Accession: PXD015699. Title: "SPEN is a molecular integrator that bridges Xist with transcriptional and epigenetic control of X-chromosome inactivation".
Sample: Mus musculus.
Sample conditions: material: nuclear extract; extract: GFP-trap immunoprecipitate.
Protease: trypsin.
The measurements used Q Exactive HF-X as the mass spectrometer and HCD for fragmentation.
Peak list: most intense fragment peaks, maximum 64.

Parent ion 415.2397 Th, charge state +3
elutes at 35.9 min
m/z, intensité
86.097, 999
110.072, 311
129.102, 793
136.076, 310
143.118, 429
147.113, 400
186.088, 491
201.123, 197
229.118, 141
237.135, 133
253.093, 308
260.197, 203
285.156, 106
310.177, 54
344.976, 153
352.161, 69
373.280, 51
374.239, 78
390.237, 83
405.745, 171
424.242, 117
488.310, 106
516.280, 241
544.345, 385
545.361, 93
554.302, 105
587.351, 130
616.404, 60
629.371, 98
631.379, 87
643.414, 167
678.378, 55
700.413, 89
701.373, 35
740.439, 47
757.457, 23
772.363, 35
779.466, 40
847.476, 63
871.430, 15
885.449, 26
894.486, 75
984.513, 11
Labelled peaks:
86.097,L/I immonium
110.072,H immonium
129.102,y1-H2O
136.076,Y immonium
147.113,y1
260.197,y2
352.161,int(VHD)
373.280,y3
390.237,y6++
488.310,y4
516.280,y8++
616.404,y5
779.466,y6
871.430,b7
894.486,y7
984.513,b8
Rank 1: IVHDYKDILK
ID confidence: high
Mods: none
Chemical formula: C58H94N14O16
Mass error: +0.0 ppm
Backbone bonds with an ion: 8 of 9
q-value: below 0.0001
Source protein: Histone acetyltransferase p300 (Ep300, B2RWS6)
Position in protein: 1478-1487
Species: Mus musculus
Observed mass: 1242.697 Da
Likely co-fragmented peptide: ANVGLNLK (2+), giving b2 186.088, b3 285.156, y3 374.239, y5 544.345, y6 643.414, y7 757.457